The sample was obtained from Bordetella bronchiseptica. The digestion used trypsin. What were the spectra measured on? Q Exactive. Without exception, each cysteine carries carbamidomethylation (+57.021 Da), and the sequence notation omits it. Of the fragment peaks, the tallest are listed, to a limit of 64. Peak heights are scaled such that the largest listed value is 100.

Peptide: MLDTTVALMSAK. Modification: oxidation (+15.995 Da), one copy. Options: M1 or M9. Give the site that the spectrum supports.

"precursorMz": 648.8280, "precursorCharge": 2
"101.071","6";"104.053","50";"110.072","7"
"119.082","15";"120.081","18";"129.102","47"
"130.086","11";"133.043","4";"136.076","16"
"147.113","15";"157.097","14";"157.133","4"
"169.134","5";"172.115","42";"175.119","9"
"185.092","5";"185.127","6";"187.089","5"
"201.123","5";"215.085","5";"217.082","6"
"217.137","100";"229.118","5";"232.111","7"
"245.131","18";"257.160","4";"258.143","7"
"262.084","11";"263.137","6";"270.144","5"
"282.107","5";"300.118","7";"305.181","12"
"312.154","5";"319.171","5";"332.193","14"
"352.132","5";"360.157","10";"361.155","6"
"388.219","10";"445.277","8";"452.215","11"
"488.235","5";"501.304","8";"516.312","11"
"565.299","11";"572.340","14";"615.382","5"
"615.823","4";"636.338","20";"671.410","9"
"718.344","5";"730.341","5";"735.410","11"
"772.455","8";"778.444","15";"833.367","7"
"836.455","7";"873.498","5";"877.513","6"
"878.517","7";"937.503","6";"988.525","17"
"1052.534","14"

b2 at 245.131, y6 at 636.338 and y10 at 1052.534 can be matched with the modification on M9, but not with it on M1. The residue carrying it is M9: MLDTTVALM(+15.99)SAK.

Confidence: secure, 99%
Ion assignments: imm(M) (104.053) | y1-H2O (129.102) | y1-NH3 (130.086) | y1 (147.113) | y2-NH3 (201.123) | a2 (217.137) | b2 (245.131) | y3 (305.181) | b3 (360.157) | y4-CH4SO (388.219) | y4 (452.215) | y5-CH4SO (501.304) | y5 (565.299) | y6-CH4SO (572.340) | y6 (636.338) | y7-CH4SO (671.410) | y7 (735.410) | y8-CH4SO (772.455) | y8 (836.455) | y9-CH4SO (873.498) | y9 (937.503) | y10-CH4SO (988.525) | y10 (1052.534)
Further peaks fit a co-eluting peptide: GVTCVYVAIGQK (2+), giving b2 (157.097) | b3 (258.143) | y3 (332.193) | y4 (445.277) | y5 (516.312) | y6 (615.382) | y7 (778.444) | y8 (877.513)